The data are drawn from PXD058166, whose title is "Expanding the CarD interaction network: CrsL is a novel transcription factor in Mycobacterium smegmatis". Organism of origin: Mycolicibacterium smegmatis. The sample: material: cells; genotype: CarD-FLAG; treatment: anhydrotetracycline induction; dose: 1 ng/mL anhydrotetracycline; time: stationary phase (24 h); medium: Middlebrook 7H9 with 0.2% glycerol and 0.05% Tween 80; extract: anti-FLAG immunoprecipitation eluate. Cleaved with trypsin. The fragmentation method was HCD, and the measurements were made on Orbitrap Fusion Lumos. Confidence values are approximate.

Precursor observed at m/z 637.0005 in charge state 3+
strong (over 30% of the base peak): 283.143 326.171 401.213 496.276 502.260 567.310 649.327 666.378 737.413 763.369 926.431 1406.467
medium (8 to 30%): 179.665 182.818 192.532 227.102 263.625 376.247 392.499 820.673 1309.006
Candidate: VAPEVVAAVFYNFTPER
Confidence in the match: 99%
Modified residues: none; Elemental formula: C90H133N21O25; Theoretical neutral mass: 1907.9781 Da; Mass error: +0.8 ppm; Intensity explained: 70%; Cleavages seen: 8 of 16; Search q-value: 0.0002; From protein: SalK (MSMEG_3253, A0QXC6); Species: Mycolicibacterium smegmatis
Interpreted peaks: 763.369 [y6] | 567.310 [internal-PEVVAA] | 502.260 [y4] | 401.213 [y3] | 649.327 [y5] | 737.413 [b8] | 326.171 [internal-PEV] | 926.431 [y7] | 496.276 [b5] | 666.378 [b7] | 227.102 [internal-PE]